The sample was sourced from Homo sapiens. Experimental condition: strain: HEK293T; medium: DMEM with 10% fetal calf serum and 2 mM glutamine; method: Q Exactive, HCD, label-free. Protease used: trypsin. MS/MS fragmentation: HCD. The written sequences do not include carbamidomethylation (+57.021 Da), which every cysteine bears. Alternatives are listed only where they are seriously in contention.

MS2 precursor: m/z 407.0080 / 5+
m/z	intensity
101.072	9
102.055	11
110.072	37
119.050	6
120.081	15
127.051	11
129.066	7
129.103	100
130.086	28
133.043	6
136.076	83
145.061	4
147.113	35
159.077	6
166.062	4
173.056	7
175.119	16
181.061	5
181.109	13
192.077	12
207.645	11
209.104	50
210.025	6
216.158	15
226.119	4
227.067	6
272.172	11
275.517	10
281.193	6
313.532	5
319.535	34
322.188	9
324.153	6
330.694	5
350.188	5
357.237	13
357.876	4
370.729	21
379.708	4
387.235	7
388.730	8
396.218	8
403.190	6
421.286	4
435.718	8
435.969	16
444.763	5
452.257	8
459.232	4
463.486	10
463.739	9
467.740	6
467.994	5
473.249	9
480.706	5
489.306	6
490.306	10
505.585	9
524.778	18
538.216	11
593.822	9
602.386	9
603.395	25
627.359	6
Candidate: YKAHQCGDDDKTRPLVK [0.90]
Mods: only the fixed ones
Elemental formula: C86H139N27O28S
Calculated mass: 2030.0004 Da
Precursor mass error: +1.6 ppm
Share of listed intensity explained: 46%
Bonds covered: 6 of 16
Neutral mass: 2030.004 Da
Order not fixed by the main ion series: Y1-G7, T12-V16
Fragment assignments:
101.072	9	Q immonium
102.055	11	?
110.072	37	H immonium
119.050	6	?
120.081	15	?
127.051	11	?
129.066	7	?
129.103	100	y1-H2O
130.086	28	y1-NH3
133.043	6	C(cam) immonium
136.076	83	Y immonium
145.061	4	?
147.113	35	y1
159.077	6	?
166.062	4	?
173.056	7	?
175.119	16	?
181.061	5	?
181.109	13	?
192.077	12	?
207.645	11	?
209.104	50	?
210.025	6	?
216.158	15	?
226.119	4	?
227.067	6	?
272.172	11	?
275.517	10	?
281.193	6	y7^3
313.532	5	?
319.535	34	y8^3
322.188	9	?
324.153	6	?
330.694	5	?
350.188	5	?
357.237	13	y6^2
357.876	4	y9^3
370.729	21	?
379.708	4	?
387.235	7	?
388.730	8	?
396.218	8	y10^3
403.190	6	?
421.286	4	y7^2
435.718	8	?
435.969	16	?
444.763	5	?
452.257	8	?
459.232	4	?
463.486	10	?
463.739	9	?
467.740	6	?
467.994	5	?
473.249	9	?
480.706	5	b8^2
489.306	6	?
490.306	10	?
505.585	9	?
524.778	18	?
538.216	11	b9^2
593.822	9	y10^2
602.386	9	?
603.395	25	?
627.359	6	?